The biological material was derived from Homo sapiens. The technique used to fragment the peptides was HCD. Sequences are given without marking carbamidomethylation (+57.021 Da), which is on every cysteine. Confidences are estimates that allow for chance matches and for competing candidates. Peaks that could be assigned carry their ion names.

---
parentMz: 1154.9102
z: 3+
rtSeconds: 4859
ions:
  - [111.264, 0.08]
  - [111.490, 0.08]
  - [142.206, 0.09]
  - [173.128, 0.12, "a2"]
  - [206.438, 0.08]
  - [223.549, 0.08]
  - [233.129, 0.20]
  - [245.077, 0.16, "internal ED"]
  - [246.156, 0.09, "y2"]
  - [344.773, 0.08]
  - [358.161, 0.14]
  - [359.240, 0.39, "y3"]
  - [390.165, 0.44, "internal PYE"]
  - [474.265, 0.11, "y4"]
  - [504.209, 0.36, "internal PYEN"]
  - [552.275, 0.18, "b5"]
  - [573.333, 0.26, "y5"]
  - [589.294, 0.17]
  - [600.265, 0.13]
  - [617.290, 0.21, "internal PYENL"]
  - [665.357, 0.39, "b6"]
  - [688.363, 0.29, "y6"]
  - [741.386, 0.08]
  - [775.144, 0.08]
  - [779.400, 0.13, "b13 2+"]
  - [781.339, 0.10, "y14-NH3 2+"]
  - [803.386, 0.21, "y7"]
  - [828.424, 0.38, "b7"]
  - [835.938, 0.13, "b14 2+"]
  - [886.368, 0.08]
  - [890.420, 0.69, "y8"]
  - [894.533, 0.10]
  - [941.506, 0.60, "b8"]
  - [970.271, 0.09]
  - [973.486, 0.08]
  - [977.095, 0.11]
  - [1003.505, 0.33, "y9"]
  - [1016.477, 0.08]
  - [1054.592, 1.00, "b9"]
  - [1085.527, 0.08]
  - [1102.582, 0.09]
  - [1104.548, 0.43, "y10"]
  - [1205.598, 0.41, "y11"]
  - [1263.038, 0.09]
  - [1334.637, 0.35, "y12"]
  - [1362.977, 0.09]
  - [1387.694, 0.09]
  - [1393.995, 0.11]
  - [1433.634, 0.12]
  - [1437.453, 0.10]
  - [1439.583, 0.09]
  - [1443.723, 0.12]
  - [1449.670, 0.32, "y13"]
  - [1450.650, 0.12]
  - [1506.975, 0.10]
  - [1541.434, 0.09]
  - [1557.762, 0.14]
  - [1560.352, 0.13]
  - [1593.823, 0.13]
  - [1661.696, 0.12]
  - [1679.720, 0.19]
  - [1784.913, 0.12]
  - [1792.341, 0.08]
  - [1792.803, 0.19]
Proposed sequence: SLVDHLYLLPYENLLTEDETTISDDVDIAR
Certainty: 99%
Elemental formula: C153H240N36O55 | Monoisotopic mass: 3461.7090 Da | Precursor mass error: -0.1 ppm | Bonds covered: 19 of 29 | Species: Homo sapiens | Precursor neutral mass: 3461.709 Da | Residues whose order the peaks leave open: S1-H5, P10-N13, L15-E17, A29-R30